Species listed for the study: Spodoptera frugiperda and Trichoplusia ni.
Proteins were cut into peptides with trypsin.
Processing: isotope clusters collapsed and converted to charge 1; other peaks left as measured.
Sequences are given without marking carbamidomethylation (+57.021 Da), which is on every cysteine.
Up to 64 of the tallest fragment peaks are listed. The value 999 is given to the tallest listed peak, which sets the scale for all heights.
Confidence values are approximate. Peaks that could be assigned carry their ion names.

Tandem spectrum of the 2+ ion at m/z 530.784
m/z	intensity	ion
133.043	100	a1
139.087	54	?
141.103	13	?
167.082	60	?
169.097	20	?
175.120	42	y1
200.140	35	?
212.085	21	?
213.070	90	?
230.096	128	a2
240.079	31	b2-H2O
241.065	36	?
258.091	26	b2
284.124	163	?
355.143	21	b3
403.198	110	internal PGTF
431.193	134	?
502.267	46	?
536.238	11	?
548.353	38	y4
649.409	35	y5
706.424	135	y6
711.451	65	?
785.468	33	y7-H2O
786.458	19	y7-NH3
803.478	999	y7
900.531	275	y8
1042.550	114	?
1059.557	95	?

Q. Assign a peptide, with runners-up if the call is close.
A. CPPGTFLLR
Match probability: 0.99

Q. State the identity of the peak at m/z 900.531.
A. That peak, m/z 900.531, is y8: the last 8 residues (PPGTFLLR), charge 1+.

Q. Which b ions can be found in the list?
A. b2 and b3.